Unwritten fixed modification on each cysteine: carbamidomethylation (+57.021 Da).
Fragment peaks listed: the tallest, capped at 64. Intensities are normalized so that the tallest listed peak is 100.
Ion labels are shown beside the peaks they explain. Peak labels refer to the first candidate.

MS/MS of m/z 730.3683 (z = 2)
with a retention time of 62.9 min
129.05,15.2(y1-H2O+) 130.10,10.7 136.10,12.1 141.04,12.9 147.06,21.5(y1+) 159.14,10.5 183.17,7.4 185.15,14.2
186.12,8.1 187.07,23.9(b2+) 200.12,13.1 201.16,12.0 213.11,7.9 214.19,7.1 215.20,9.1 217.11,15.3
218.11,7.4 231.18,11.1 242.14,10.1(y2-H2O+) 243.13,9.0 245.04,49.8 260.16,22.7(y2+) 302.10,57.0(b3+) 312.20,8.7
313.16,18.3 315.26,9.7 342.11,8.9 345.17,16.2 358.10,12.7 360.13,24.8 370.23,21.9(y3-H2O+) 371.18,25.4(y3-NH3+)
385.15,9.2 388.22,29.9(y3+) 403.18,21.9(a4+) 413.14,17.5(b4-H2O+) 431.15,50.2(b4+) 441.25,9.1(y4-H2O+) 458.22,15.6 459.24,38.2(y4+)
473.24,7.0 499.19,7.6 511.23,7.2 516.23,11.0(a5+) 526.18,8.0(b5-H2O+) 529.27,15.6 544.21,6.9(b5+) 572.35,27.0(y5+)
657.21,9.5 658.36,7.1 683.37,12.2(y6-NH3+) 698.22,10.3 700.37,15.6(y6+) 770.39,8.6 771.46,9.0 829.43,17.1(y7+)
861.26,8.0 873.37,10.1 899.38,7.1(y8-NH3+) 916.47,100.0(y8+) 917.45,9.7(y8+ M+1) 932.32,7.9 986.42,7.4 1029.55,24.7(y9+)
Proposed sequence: ADDEISEQLAQLK
Match confidence: near certain, 99%
Modified residues: none
Precursor error: +1.3 ppm
Intensity explained: 57%
Bond coverage: 11 of 12
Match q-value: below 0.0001
Precursor neutral mass: 1458.722 Da
Residues whose order the peaks leave open: A1-D2

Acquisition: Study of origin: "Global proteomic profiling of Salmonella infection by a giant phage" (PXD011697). Organism of origin: Salmonella phage SPN3US. Sample conditions: material: cells; medium: M9CA medium with glucose. Proteolysis: trypsin. The spectra were recorded on Orbitrap Fusion Lumos. Fragment m/z values are accurate only to about 0.5.